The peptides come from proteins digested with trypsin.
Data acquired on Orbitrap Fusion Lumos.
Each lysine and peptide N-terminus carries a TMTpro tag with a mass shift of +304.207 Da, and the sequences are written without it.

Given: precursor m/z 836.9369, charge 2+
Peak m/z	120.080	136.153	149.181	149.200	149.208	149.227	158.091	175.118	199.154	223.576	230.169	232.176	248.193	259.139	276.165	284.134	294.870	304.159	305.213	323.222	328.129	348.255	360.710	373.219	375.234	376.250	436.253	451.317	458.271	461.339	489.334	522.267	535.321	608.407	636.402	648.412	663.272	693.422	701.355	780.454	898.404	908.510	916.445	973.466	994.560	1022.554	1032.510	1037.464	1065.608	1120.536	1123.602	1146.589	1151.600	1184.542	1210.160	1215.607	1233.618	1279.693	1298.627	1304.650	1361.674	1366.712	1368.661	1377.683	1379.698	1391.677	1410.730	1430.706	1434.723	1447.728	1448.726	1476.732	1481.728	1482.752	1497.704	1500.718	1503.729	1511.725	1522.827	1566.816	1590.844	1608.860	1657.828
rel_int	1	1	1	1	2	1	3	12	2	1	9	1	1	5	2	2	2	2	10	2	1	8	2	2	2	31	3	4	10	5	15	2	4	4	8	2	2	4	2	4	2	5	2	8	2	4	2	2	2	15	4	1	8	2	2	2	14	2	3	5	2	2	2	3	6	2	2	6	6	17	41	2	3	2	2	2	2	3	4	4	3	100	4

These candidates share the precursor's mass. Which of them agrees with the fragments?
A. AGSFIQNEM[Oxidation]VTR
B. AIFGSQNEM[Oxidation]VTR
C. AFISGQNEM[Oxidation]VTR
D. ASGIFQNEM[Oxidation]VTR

B (AIFGSQNEM[Oxidation]VTR).

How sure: 0.99
Annotation: {"b1": 376.250, "y10-64": 1120.536, "b2": 489.334, "y11-64": 1233.618, "y1": 175.118, "whole tag": 305.213, "y4-64": 458.271, "b3": 636.402, "b8": 1151.600, "y9-64": 973.466, "a1": 348.255, "b10-18": 1379.698, "y2-17": 259.139, "b6": 908.510, "a2": 461.339, "b4": 693.422, "b7": 1022.554, "b5": 780.454, "a8": 1123.602, "a3": 608.407, "b9": 1298.627, "b11-17": 1481.728, "y1-17": 158.091, "y10": 1184.542, "y9": 1037.464, "a7": 994.560, "y8-64": 916.445, "y2": 276.165, "y3": 375.234, "y6-64": 701.355, "y4": 522.267, "imm F": 120.080}